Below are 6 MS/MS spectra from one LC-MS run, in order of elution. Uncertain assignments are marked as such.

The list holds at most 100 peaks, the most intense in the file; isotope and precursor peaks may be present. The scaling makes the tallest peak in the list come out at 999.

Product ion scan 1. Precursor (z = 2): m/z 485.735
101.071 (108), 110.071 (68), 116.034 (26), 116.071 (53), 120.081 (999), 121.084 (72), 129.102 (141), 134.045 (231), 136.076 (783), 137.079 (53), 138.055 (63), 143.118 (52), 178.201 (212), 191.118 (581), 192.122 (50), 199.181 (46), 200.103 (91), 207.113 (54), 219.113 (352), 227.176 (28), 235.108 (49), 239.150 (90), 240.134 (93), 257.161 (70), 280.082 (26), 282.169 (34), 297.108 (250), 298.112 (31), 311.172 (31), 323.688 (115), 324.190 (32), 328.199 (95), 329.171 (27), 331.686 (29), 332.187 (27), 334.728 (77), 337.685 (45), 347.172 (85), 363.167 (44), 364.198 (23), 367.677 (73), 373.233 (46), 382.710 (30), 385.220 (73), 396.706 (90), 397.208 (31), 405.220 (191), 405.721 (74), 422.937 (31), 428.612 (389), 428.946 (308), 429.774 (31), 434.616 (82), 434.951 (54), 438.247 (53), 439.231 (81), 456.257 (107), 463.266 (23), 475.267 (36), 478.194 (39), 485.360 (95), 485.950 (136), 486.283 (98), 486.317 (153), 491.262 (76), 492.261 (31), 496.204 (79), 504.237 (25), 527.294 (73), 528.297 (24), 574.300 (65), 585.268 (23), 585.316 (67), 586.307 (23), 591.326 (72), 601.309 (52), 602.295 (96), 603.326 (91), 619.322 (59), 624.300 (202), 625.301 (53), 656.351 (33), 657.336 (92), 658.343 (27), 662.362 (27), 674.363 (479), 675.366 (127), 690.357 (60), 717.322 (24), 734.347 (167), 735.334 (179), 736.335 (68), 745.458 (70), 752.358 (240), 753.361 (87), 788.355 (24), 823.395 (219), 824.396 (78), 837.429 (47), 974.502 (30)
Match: FAQKQAYD [98%]
Residues the ladder does not order: none
Peaks accounted for: [(134.045, "y1"), (297.108, "y2"), (496.204, "y4"), (624.300, "y5"), (752.358, "y6"), (823.395, "y7"), (219.113, "b2"), (347.172, "b3"), (475.267, "b4"), (603.326, "b5"), (674.363, "b6"), (337.685, "b6(2+)"), (837.429, "b7"), (116.034, "y1-H2O"), (478.194, "y4-H2O"), (734.347, "y6-H2O"), (735.334, "y6-NH3"), (367.677, "y6-H2O(2+)"), (585.316, "b5-H2O"), (656.351, "b6-H2O"), (657.336, "b6-NH3"), (329.171, "b6-NH3(2+)"), (191.118, "a2"), (200.103, "int. AQ"), (207.113, "int. AY-CO"), (235.108, "int. AY"), (257.161, "int. QK"), (328.199, "int. AQK"), (363.167, "int. QAY"), (385.220, "int. QKQ"), (456.257, "int. AQKQ"), (491.262, "int. KQAY"), (101.071, "imm Q"), (120.081, "imm F"), (136.076, "imm Y"), (121.084, "imm F isotope"), (137.079, "imm Y isotope"), (192.122, "a2 isotope"), (298.112, "y2 isotope"), (492.261, "int. KQAY isotope"), (625.301, "y5 isotope"), (658.343, "b6-NH3 isotope"), (675.366, "b6 isotope"), (736.335, "y6-NH3 isotope"), (753.361, "y6 isotope"), (824.396, "y7 isotope")]

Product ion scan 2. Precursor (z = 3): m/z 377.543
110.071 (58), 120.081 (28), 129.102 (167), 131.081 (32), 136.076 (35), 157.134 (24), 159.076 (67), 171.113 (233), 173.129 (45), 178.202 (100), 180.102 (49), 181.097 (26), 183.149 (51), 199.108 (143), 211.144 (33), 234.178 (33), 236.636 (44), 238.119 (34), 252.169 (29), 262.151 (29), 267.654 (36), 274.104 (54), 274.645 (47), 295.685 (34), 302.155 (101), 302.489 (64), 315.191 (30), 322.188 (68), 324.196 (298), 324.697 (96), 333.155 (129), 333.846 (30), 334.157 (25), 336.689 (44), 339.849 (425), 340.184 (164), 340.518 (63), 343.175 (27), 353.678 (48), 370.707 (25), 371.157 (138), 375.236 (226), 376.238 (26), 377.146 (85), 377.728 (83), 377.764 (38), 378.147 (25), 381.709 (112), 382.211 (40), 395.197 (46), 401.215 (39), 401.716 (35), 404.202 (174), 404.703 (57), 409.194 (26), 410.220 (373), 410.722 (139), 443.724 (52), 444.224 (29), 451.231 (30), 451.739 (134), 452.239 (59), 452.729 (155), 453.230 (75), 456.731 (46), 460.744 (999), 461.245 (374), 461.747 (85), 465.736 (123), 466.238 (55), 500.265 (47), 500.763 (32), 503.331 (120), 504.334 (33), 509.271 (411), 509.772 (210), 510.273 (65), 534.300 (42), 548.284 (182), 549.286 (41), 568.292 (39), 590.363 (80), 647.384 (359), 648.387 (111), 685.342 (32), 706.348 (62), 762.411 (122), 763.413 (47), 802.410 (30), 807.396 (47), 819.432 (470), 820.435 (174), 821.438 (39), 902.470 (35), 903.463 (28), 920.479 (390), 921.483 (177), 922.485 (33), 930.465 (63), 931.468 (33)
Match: LPTGDGSKSRL [99%]
From protein: glycerate dehydrogenase (LOC112272755, A9U188) | Residues the ladder does not order: S9-R10
Peaks accounted for: [(375.236, "y3"), (503.331, "y4"), (252.169, "y4(2+)"), (590.363, "y5"), (295.685, "y5(2+)"), (647.384, "y6"), (324.196, "y6(2+)"), (762.411, "y7"), (381.709, "y7(2+)"), (819.432, "y8"), (410.220, "y8(2+)"), (920.479, "y9"), (460.744, "y9(2+)"), (509.271, "y10(2+)"), (339.849, "y10(3+)"), (211.144, "b2"), (500.265, "b10(2+)"), (315.191, "y6-H2O(2+)"), (802.410, "y8-NH3"), (401.215, "y8-H2O(2+)"), (902.470, "y9-H2O"), (451.739, "y9-H2O(2+)"), (183.149, "a2"), (131.081, "int. TG-CO"), (159.076, "int. TG"), (171.113, "int. PT-CO"), (181.097, "int. PT-H2O"), (199.108, "int. PT"), (274.104, "int. TGD"), (371.157, "int. PTGD"), (324.697, "y6(2+) isotope"), (340.184, "y10(3+) isotope"), (340.518, "y10(3+) 2nd isotope"), (376.238, "y3 isotope"), (382.211, "y7(2+) isotope"), (401.716, "y8-H2O(2+) isotope"), (410.722, "y8(2+) isotope"), (452.239, "y9-H2O(2+) isotope"), (461.245, "y9(2+) isotope"), (461.747, "y9(2+) 2nd isotope"), (500.763, "b10(2+) isotope"), (504.334, "y4 isotope"), (509.772, "y10(2+) isotope"), (510.273, "y10(2+) 2nd isotope"), (648.387, "y6 isotope"), (763.413, "y7 isotope"), (820.435, "y8 isotope"), (821.438, "y8 2nd isotope"), (921.483, "y9 isotope"), (922.485, "y9 2nd isotope")]

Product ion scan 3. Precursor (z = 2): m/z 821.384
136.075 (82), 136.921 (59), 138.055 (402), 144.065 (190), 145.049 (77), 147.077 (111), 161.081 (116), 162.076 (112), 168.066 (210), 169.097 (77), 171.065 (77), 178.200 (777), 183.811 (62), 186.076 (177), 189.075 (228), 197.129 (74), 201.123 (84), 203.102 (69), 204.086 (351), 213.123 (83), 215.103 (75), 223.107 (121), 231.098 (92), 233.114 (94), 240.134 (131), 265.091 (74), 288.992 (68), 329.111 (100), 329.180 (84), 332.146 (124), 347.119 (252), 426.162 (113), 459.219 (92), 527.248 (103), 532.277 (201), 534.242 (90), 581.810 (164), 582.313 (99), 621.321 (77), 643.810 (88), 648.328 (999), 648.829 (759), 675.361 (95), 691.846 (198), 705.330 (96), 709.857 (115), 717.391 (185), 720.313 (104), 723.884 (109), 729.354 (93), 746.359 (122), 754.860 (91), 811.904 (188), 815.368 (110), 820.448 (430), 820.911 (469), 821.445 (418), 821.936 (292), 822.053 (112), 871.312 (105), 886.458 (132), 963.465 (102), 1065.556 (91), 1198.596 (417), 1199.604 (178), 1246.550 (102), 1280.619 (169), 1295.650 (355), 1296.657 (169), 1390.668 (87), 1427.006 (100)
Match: GSDSPPSGAGPKIEEVD [90%]
Residues the ladder does not order: G1-D3, P6-A9, G10-E14
Peaks accounted for: [(233.114, "y2"), (886.458, "y8"), (1198.596, "y12"), (1295.650, "y13"), (648.328, "y13(2+)"), (691.846, "y14(2+)"), (347.119, "b4"), (1280.619, "b14"), (705.330, "b15(2+)"), (754.860, "b16(2+)"), (215.103, "y2-H2O"), (329.111, "b4-H2O"), (426.162, "b5-H2O"), (746.359, "b16-NH3(2+)"), (648.829, "y13(2+) isotope"), (1199.604, "y12 isotope"), (1296.657, "y13 isotope")]

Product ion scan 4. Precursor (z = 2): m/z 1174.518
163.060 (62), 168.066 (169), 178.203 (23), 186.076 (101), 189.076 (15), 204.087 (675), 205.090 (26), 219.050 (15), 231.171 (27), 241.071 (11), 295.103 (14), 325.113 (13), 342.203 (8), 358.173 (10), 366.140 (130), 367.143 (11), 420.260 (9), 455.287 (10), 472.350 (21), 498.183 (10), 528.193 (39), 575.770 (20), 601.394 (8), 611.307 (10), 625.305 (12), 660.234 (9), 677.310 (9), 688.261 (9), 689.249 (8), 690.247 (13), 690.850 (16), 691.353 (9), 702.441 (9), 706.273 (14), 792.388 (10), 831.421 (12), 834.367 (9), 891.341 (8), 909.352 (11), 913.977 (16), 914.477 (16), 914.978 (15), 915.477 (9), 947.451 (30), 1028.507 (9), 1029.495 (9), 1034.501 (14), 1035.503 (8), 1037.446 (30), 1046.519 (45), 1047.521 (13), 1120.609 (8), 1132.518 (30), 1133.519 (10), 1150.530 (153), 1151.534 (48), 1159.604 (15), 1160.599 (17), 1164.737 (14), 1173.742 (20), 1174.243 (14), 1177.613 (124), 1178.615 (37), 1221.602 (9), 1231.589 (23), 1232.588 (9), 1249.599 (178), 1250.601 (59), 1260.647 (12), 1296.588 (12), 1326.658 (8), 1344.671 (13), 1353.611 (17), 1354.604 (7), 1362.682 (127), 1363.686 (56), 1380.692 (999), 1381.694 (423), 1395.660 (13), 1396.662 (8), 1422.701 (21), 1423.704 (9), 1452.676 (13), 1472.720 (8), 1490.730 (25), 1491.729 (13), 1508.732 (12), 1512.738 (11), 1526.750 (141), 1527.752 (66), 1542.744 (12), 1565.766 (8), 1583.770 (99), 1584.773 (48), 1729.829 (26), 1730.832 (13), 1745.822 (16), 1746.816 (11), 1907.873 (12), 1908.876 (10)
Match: no peptide assigned

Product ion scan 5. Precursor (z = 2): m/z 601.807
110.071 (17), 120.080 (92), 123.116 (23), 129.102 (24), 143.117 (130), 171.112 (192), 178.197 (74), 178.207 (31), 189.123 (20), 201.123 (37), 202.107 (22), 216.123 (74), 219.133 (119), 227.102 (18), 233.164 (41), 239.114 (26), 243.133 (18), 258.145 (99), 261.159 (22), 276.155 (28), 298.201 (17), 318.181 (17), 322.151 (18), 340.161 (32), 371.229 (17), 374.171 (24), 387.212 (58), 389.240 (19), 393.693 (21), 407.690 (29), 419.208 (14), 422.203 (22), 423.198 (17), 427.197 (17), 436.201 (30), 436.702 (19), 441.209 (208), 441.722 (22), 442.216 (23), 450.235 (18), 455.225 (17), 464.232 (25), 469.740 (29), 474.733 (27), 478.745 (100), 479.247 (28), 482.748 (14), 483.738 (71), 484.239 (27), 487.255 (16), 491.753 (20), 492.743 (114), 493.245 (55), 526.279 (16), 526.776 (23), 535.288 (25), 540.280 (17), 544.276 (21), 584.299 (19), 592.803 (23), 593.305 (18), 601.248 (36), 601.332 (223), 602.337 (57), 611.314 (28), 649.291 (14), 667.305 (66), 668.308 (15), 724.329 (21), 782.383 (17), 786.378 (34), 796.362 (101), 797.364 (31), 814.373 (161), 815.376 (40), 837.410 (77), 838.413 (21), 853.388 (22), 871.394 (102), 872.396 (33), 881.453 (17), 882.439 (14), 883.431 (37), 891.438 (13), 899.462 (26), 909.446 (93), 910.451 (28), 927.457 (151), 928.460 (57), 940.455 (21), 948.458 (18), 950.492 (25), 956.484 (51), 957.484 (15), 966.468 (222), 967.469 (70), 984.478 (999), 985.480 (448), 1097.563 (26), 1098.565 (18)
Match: TTHTPEFLGLS [95%]
From protein: Subtilisin-like protease (LOC112295146, A0A2K1J0K0) | Residues the ladder does not order: T1-H3, P5-E6
Peaks accounted for: [(219.133, "y2"), (276.155, "y3"), (389.240, "y4"), (340.161, "b3"), (441.209, "b4"), (667.305, "b6"), (814.373, "b7"), (407.690, "b7(2+)"), (927.457, "b8"), (464.232, "b8(2+)"), (984.478, "b9"), (492.743, "b9(2+)"), (1097.563, "b10"), (201.123, "y2-H2O"), (258.145, "y3-H2O"), (371.229, "y4-H2O"), (491.753, "y9-H2O(2+)"), (322.151, "b3-H2O"), (423.198, "b4-H2O"), (649.291, "b6-H2O"), (796.362, "b7-H2O"), (909.446, "b8-H2O"), (455.225, "b8-H2O(2+)"), (966.468, "b9-H2O"), (483.738, "b9-H2O(2+)"), (540.280, "b10-H2O(2+)"), (786.378, "a7"), (899.462, "a8"), (956.484, "a9"), (592.803, "p-H2O(2+)"), (143.117, "int. LG-CO"), (171.112, "int. LG"), (227.102, "int. PE"), (233.164, "int. FL-CO"), (239.114, "int. TH"), (261.159, "int. FL"), (318.181, "int. FLG"), (374.171, "int. PEF"), (487.255, "int. PEFL"), (544.276, "int. PEFLG"), (110.071, "imm H"), (120.080, "imm F"), (442.216, "b4 isotope"), (484.239, "b9-H2O(2+) isotope"), (493.245, "b9(2+) isotope"), (593.305, "p-H2O(2+) isotope"), (668.308, "b6 isotope"), (797.364, "b7-H2O isotope"), (815.376, "b7 isotope"), (910.451, "b8-H2O isotope"), (928.460, "b8 isotope"), (957.484, "a9 isotope"), (967.469, "b9-H2O isotope"), (985.480, "b9 isotope"), (1098.565, "b10 isotope")]

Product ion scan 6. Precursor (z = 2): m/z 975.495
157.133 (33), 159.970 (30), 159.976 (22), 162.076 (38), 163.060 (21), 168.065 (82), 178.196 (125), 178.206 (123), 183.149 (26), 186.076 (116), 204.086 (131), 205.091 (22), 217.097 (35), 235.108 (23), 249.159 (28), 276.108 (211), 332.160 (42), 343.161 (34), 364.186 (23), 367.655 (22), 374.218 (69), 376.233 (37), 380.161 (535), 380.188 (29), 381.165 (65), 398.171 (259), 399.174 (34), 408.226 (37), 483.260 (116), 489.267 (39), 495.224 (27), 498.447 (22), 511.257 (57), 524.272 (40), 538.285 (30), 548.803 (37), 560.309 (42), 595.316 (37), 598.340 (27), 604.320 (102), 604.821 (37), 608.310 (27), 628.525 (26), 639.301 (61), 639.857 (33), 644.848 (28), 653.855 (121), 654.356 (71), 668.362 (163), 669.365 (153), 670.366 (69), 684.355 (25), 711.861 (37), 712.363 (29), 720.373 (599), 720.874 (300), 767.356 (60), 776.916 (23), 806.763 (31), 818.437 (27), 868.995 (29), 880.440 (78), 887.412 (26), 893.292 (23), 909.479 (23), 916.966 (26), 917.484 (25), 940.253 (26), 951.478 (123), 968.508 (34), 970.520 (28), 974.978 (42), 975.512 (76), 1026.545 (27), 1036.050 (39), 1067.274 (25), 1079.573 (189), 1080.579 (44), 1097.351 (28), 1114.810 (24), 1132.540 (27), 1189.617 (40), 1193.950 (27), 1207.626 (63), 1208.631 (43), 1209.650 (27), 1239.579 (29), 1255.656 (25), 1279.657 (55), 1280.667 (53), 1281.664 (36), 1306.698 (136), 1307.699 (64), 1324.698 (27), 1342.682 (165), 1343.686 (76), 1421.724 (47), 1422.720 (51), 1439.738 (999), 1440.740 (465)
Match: FSYLPPLTDDQIAKQVD [90%]
Residues the ladder does not order: F1-S2, P6-L7, T8-I12, K14-D17
Peaks accounted for: [(489.267, "y4"), (560.309, "y5"), (1132.540, "y10"), (1342.682, "y12"), (1439.738, "y13"), (720.373, "y13(2+)"), (776.916, "y14(2+)"), (235.108, "b2"), (398.171, "b3"), (511.257, "b4"), (608.310, "b5"), (818.437, "b7"), (343.161, "y3-H2O"), (1421.724, "y13-H2O"), (1422.720, "y13-NH3"), (711.861, "y13-NH3(2+)"), (217.097, "b2-H2O"), (380.161, "b3-H2O"), (483.260, "a4"), (364.186, "int. SYL"), (524.272, "int. PPLTD"), (639.301, "int. PPLTDD"), (381.165, "b3-H2O isotope"), (399.174, "b3 isotope"), (712.363, "y13-NH3(2+) isotope"), (720.874, "y13(2+) isotope"), (1343.686, "y12 isotope"), (1440.740, "y13 isotope")]

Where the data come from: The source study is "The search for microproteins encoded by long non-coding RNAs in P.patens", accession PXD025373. Organism(s): Physcomitrium patens. Peptidomic mass spectrometry of the moss Physcomitrella patens was used to validate translation of small open reading frames predicted in long non-coding RNAs. Experimental condition: material: gametophore; extract: endogenous peptides. Was there a digestion step? No, the peptides were measured without protease treatment. Instrument: Q Exactive HF (fragmentation by HCD).